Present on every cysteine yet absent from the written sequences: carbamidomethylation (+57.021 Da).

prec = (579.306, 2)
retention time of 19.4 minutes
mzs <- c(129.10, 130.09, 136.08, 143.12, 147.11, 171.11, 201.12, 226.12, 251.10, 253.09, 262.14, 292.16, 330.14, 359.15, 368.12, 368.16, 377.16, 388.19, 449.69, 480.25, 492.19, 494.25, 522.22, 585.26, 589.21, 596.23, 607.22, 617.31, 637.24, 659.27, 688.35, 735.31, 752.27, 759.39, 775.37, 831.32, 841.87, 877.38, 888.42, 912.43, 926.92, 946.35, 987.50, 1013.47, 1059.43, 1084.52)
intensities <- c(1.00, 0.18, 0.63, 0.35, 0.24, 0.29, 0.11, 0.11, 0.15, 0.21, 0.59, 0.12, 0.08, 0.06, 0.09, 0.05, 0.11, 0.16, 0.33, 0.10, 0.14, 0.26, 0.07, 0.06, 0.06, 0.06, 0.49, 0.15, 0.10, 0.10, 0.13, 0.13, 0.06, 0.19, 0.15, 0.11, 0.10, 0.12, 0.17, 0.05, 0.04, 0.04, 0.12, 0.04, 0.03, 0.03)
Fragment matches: 480.25: y4 | 617.31: y5 +H | 688.35: y6 +A | 759.39: y7 +A | 888.42: y8 +E | 987.50: y9 +V | 494.25: y9++ | 171.11: b2 +AV | 143.12: a2
Best match: AVVEAAHAFSR [confident]
Modifications: none | Calculated mass: 1156.5989 Da | Explained intensity: 22% | Organism: Mycolicibacterium smegmatis | Observed mass: 1156.597 Da | Stretches of unproven order: A1-V2, A8-R11
Further peaks fit a co-eluting peptide: VAGSM[+15.9949]VASGDMAHATHPNYPER (4+, m/z 579.26): 775.37: y6 | 912.43: y7 | 1013.47: y8 | 1084.52: y9

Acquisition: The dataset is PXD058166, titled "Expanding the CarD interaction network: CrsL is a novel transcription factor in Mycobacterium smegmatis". Organism: Mycolicibacterium smegmatis. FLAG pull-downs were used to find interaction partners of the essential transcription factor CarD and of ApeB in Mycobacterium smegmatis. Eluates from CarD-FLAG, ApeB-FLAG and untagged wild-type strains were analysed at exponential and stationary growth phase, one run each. The sample: material: cells; genotype: ApeB-FLAG; treatment: anhydrotetracycline induction; dose: 10 ng/mL anhydrotetracycline; time: stationary phase (24 h); medium: Middlebrook 7H9 with 0.2% glycerol and 0.05% Tween 80; extract: anti-FLAG immunoprecipitation eluate. Enzymatic digestion was performed using trypsin. Acquisition: HCD on Orbitrap Fusion Lumos.